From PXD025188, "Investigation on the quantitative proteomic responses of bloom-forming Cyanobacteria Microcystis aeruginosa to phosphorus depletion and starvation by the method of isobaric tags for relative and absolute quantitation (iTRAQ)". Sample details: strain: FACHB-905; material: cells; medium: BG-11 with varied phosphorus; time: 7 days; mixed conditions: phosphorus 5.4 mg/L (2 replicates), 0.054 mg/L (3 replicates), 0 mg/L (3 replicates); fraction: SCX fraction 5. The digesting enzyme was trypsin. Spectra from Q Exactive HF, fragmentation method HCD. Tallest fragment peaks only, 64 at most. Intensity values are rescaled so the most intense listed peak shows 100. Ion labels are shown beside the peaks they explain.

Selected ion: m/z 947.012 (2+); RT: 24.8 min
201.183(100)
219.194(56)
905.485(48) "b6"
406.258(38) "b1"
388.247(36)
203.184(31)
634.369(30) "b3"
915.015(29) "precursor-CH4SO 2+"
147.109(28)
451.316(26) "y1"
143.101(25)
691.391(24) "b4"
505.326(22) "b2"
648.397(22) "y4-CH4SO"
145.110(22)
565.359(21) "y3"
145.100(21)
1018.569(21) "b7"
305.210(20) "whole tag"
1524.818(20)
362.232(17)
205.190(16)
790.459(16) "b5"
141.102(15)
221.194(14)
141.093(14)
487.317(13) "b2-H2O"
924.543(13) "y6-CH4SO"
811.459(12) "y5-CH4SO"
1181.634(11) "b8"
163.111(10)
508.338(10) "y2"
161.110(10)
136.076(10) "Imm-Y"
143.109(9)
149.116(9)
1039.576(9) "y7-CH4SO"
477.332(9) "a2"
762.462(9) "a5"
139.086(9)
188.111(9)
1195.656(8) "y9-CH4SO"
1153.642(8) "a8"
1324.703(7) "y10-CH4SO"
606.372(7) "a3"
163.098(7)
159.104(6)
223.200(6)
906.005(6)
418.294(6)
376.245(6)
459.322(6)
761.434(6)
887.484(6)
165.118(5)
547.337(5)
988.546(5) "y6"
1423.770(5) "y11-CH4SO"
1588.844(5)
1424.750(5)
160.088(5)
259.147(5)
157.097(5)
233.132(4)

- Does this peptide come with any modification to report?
  Yes. On the peptide: an iTRAQ 8-plex tag on the N-terminus, oxidation on M9 and an iTRAQ 8-plex tag on K12.

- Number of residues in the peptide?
  The peptide has 12 residues.

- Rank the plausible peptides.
  [+304.2054]-TVEGVDLYM[+15.9949]GGK[+304.2054]
Certainty: 99%

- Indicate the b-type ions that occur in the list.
  b1, b2, b3, b4, b5, b6, b7 and b8.

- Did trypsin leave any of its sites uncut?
  No site was missed.

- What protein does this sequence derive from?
  Ferredoxin--nitrite reductase (nirA, B0JWI3), residues 464 to 475.